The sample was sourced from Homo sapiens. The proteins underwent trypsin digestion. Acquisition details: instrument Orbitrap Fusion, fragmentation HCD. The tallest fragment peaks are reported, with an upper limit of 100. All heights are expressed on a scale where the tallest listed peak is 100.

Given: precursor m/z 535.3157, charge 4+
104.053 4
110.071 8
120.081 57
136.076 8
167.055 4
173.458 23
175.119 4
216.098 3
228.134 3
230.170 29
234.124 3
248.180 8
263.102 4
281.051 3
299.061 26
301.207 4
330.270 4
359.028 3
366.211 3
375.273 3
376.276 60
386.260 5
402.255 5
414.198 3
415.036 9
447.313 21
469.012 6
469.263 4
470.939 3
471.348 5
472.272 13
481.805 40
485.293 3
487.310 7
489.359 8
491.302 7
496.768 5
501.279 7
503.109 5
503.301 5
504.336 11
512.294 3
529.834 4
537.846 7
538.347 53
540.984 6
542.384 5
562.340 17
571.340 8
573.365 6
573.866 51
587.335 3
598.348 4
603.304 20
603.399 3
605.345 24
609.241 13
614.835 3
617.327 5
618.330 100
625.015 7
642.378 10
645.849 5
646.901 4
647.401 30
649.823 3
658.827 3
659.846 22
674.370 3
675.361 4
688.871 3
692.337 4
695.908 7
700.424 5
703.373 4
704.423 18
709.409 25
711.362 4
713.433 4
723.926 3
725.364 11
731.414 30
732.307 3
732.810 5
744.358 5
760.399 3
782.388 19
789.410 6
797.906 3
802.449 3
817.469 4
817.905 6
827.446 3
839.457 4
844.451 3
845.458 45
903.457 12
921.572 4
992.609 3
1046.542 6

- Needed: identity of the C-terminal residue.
  Lysine (K)

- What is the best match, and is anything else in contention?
  (+229.16)-ATTDLNFALK(+229.16)NDK(+229.16)
Reliability: secure, 99%

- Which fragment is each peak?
  120.081 → immonium F
228.134 → internal LN
230.170 → cleaved tag
301.207 → b1
376.276 → y1
402.255 → b2
471.348 → internal LK(+229.16)
481.805 → y4^2+
485.293 → b3-H2O
491.302 → y2
503.301 → b3
529.834 → y5-NH3^2+
538.347 → y5^2+
542.384 → internal ALK(+229.16)
573.866 → y6^2+
587.335 → y3-H2O
605.345 → y3
618.330 → b4
647.401 → y7^2+
695.908 → y8-NH3^2+
700.424 → internal LK(+229.16)ND
704.423 → y8^2+
731.414 → b5
827.446 → b6-H2O
845.458 → b6
1046.542 → b8-NH3

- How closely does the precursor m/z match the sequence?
  Since the calculated m/z is 535.3161, the error works out to -0.7 ppm.

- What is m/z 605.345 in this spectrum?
  m/z 605.345 is labelled y3, which refers to the last 3 residues (NDK), charge 1+.

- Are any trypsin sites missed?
  Total missed: 1 (after K10).